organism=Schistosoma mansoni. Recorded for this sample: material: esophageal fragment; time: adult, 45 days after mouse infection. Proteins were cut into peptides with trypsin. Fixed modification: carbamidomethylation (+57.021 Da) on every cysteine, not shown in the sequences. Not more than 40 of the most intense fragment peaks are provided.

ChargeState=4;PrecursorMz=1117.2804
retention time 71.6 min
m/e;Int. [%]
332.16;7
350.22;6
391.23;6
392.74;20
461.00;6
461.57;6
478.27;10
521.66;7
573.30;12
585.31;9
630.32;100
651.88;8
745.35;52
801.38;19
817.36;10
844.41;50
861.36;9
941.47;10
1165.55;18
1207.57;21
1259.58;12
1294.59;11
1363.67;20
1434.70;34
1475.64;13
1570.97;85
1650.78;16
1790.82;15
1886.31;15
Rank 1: M[Oxidation]NTHGIFNISQAQLVEEYEKEVEVSVSEDNSVVDGPQNSK, 60%
Observed mass: 4465.092 Da
Labelled peaks:
mz,ion
573.30,y(5)
630.32,y(6)
745.35,y(7)
817.36,b(7)
844.41,y(8)
1259.58,b(11)